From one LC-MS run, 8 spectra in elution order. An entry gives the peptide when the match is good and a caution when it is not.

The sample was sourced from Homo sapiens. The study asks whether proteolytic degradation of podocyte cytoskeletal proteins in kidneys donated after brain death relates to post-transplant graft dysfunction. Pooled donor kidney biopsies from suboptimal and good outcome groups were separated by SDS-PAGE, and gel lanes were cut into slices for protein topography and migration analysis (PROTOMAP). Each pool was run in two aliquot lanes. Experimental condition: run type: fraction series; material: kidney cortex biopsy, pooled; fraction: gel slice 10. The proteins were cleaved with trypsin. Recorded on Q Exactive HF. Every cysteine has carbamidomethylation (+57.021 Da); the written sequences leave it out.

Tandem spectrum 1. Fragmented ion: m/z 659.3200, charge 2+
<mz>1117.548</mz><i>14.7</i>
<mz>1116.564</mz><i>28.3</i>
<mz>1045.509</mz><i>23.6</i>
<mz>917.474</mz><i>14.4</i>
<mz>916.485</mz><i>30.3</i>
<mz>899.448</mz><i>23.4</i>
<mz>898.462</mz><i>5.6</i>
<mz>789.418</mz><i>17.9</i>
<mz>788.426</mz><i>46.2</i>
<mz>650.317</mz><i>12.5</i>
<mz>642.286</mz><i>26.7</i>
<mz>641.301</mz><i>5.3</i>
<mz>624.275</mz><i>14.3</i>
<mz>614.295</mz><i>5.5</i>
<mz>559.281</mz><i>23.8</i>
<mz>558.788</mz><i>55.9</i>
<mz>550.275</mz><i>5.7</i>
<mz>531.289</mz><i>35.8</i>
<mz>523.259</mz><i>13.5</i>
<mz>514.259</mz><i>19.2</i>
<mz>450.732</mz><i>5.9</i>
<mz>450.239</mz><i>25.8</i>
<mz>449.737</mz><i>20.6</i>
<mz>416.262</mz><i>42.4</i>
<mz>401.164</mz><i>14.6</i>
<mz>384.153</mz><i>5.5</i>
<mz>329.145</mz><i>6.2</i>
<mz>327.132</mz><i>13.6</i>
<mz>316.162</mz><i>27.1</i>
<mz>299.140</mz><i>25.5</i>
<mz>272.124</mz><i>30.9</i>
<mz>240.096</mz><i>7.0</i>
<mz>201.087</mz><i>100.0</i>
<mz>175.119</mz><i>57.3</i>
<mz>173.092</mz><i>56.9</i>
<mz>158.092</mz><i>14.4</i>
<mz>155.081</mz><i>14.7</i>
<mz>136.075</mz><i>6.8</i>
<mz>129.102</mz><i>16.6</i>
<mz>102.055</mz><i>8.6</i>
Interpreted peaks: 175.119 [y1], 416.262 [y3], 531.289 [y4], 788.426 [y6], 916.485 [y7], 1116.564 [y9], 558.788 [y9²⁺], 201.087 [b2], 272.124 [b3], 401.164 [b4], 158.092 [y1-NH3], 514.259 [y4-NH3], 449.737 [y7-H2O²⁺], 550.275 [y9-NH3²⁺], 173.092 [a2], 650.317 [parent-NH3²⁺], 329.145 [int(AEQ)], 102.055 [imm. E], 450.239 [y7-H2O²⁺ isotope]
Peptide call: AEAEQEKDQLR selected as M+1 (90%)
Calculated monoisotopic mass: 1315.6368 Da | Matched intensity: 66% | Source protein: Optineurin (OPTN, Q96CV9) | Protein positions: 134-144 | Residues the ladder does not order: A1-E2, E6-K7, Q9-L10

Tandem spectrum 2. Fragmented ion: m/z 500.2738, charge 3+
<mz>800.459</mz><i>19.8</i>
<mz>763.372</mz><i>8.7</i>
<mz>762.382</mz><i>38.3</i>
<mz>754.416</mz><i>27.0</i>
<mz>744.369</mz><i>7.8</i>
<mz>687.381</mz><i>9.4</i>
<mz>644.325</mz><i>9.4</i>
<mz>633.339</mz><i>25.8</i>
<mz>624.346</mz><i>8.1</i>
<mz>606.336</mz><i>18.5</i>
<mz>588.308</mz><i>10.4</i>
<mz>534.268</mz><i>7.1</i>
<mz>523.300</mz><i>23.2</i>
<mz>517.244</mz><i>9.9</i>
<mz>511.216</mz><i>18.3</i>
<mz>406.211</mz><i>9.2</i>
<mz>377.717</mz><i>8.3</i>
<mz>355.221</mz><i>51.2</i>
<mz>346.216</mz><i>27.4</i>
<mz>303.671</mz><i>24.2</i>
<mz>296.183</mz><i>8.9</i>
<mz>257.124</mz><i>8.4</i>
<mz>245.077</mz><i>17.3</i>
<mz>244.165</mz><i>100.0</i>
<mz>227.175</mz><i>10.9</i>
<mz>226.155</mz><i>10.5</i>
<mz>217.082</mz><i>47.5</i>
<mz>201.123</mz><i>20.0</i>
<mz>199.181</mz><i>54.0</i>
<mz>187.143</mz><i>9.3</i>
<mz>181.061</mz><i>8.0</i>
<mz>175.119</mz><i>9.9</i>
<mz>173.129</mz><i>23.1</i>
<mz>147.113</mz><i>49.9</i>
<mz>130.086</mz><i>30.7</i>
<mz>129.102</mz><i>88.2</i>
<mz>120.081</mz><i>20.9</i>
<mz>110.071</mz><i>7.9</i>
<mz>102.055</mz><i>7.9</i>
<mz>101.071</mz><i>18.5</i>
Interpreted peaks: 147.113 [y1], 406.211 [y3], 534.268 [y4], 633.339 [y5], 762.382 [y6], 523.300 [b4], 624.346 [b5], 129.102 [y1-H2O], 130.086 [y1-NH3], 517.244 [y4-NH3], 744.369 [y6-H2O], 606.336 [b5-H2O], 303.671 [b5-H2O²⁺], 101.071 [imm. Q], 102.055 [imm. E]
Peptide call: [Delta:H(2)C(2)]-RKPDTIEVQQMK (70%)

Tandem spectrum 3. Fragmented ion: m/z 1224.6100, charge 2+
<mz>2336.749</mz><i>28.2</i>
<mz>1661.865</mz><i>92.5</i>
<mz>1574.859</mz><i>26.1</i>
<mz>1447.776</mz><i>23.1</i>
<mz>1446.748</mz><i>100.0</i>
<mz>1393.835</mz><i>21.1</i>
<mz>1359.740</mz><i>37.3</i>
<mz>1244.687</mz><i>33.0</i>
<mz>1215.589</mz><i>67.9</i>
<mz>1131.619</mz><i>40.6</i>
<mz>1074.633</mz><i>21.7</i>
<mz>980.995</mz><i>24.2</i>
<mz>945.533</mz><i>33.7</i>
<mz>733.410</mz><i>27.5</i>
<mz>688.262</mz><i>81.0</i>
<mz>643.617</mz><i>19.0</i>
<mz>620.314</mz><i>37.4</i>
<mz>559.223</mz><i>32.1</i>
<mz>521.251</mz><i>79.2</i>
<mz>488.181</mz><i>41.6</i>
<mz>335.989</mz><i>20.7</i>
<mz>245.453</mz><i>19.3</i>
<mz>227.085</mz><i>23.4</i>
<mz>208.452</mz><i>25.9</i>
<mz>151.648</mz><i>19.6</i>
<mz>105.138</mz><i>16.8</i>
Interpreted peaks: 521.251 [y5], 620.314 [y6], 733.410 [y7], 1131.619 [y11], 1244.687 [y12], 1359.740 [y13], 1446.748 [y14], 1574.859 [y15], 1661.865 [y16], 488.181 [b4], 559.223 [b5], 688.262 [b6], 227.085 [b2-H2O], 1215.589 [parent-H2O²⁺]
Peptide call: [Acetyl]-AMQDAEVSKSDIGEVILVGGMTR (85%)
Calculated monoisotopic mass: 2447.2036 Da | Matched intensity: 72% | Source protein: Stress-70 protein, mitochondrial (HSPA9, P38646) | Protein positions: 369-391 | Residues the ladder does not order: A1-D4, G13-I16, G19-R23

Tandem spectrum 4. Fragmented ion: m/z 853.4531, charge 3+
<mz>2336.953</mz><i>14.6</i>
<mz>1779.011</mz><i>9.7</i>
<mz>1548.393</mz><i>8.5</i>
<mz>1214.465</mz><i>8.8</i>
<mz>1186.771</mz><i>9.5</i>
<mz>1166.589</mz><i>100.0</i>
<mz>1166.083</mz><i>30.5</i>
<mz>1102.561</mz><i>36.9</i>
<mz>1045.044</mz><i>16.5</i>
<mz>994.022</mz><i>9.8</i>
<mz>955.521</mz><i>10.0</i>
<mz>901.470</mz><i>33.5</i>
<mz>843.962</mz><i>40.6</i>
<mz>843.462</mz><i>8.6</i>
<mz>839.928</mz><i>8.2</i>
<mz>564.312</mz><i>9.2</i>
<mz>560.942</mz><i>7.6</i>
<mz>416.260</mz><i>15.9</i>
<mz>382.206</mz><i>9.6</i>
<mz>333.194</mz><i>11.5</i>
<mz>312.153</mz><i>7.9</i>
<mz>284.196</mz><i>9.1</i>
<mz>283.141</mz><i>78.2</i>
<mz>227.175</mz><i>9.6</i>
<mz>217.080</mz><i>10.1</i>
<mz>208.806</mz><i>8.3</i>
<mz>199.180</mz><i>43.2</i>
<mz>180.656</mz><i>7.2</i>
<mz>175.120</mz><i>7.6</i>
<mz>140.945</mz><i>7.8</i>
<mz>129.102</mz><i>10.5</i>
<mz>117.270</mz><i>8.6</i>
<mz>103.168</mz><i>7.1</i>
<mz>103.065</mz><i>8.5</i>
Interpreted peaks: none made
Peptide call: no confident match

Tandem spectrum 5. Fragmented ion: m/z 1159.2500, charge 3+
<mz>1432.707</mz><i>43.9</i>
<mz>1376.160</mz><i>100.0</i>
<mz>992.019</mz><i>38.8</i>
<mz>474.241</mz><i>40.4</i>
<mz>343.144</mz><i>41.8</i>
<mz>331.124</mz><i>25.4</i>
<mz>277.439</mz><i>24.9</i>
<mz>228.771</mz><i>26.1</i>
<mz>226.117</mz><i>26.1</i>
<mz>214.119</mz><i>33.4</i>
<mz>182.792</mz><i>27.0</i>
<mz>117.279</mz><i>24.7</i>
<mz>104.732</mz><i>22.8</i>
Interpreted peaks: 474.241 [y4], 992.019 [y18²⁺], 1376.160 [y25²⁺], 1432.707 [y26²⁺], 214.119 [b3]
Peptide call: AAAIGIDLGTTYSCVGVFQHGKVEIIAN[Deamidated]DQGNR (35%); alternatively AAAIGIDLGTTYSCVGVFQ[Deamidated]HGKVEIIANDQGNR (10%)

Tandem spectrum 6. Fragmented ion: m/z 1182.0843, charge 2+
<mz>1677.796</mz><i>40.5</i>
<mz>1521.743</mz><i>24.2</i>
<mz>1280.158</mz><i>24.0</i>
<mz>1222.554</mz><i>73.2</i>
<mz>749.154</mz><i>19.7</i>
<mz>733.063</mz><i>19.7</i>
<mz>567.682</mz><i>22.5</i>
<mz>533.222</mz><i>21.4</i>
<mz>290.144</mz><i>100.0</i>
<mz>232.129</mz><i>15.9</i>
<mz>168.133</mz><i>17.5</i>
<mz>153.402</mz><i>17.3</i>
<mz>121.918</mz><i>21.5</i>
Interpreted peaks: 290.144 [y2], 533.222 [y4], 1222.554 [y10], 1521.743 [y13], 1677.796 [y15]
Peptide call: GSELWLGVDALGLNIYEQN[Deamidated]DR (85%)
Calculated monoisotopic mass: 2362.1441 Da | Matched intensity: 62% | Source protein: Moesin (MSN, P26038) | Protein positions: 213-233 | Residues the ladder does not order: G1-L6, G7-V8, D9-L11, G12-E17, Q18-N19, D20-R21

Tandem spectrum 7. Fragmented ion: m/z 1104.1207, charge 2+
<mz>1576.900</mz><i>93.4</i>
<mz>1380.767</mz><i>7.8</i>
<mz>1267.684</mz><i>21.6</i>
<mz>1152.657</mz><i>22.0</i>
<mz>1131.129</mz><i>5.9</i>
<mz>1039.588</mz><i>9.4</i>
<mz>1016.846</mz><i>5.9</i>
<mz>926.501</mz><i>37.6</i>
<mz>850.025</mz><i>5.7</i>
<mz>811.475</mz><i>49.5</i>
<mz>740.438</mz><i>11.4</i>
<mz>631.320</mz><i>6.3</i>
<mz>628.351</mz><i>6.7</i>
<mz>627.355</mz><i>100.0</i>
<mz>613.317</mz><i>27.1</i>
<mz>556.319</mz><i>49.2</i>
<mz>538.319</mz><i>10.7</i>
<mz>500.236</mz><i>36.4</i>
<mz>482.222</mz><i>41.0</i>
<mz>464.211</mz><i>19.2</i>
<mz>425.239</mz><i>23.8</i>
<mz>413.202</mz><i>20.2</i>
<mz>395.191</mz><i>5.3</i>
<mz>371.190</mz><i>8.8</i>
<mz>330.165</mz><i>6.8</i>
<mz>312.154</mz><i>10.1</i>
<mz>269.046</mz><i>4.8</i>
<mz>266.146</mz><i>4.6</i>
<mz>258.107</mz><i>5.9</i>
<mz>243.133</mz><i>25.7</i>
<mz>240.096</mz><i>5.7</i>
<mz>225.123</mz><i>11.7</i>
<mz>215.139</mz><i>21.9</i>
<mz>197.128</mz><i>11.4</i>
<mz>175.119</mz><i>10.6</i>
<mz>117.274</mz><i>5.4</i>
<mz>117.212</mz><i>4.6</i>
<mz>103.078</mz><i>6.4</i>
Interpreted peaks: 175.119 [y1], 556.319 [y5], 627.355 [y6], 740.438 [y7], 811.475 [y8], 926.501 [y9], 1039.588 [y10], 1152.657 [y11], 1267.684 [y12], 1380.767 [y13], 1576.900 [y15], 243.133 [b2], 330.165 [b3], 631.320 [b6], 225.123 [b2-H2O], 312.154 [b3-H2O], 413.202 [b4-H2O], 500.236 [b5-H2O], 613.317 [b6-H2O], 215.139 [a2], 197.128 [int(PV)], 371.190 [int(DAIA)], 425.239 [int(PVLD)], 538.319 [int(PVLDL)]
Peptide call: [Acetyl]-SISTSLPVLDLIDAIAPNAVR (85%)
Calculated monoisotopic mass: 2206.2209 Da | Matched intensity: 83% | Source protein: Plastin-1 (PLS1, Q14651) | Protein positions: 546-566 | Residues the ladder does not order: S1-I2, T4-L6, P7-V8, P17-V20

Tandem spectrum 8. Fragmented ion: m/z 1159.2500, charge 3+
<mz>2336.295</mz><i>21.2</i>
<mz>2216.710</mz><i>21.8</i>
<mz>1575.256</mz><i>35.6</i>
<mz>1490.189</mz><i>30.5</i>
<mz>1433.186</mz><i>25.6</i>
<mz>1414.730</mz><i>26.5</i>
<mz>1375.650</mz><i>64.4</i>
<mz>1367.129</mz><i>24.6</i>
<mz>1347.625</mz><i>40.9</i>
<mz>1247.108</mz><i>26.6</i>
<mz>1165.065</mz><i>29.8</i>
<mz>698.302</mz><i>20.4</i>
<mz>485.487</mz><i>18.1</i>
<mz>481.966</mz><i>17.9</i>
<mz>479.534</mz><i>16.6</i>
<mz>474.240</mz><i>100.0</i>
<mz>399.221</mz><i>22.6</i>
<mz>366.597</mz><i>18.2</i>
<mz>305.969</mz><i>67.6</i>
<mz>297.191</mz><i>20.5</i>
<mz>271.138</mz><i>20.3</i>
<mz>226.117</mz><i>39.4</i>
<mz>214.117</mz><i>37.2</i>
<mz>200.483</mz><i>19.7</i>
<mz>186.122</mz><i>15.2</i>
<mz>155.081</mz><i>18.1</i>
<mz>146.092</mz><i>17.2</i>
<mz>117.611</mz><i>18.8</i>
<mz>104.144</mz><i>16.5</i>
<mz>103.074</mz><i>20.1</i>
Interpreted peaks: 474.240 [y4], 1414.730 [y13], 1165.065 [y21²⁺], 1347.625 [y24²⁺], 1490.189 [y27²⁺], 1575.256 [y29²⁺], 214.117 [b3], 1367.129 [y25-H2O²⁺], 186.122 [a3], 399.221 [int(IGID)]
Peptide call: AAAIGIDLGTTYSCVGVFQHGKVEIIAN[Deamidated]DQGNR (40%)